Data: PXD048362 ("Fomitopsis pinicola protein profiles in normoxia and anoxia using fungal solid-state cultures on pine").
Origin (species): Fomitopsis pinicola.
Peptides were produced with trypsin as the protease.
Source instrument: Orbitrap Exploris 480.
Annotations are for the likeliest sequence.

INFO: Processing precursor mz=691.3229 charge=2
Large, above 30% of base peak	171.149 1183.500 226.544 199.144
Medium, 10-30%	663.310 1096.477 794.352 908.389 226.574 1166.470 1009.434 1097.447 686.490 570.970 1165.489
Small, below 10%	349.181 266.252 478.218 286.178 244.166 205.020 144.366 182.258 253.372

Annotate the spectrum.
y3 at 349.181; y4 at 478.218; y6 at 663.310; y7 at 794.352; y8 at 908.389; y9 at 1009.434; y10 at 1096.477; y11 at 1183.500; b2 at 199.144; b3 at 286.178; y11-H2O at 1165.489; y11-NH3 at 1166.470; a2 at 171.149

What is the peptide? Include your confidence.
VVSSTNMNAESSR
Probability: 99%
Not ruled out: -

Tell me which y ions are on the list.
y3, y4, y6, y7, y8, y9, y10 and y11.

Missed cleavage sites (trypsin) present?
None were missed.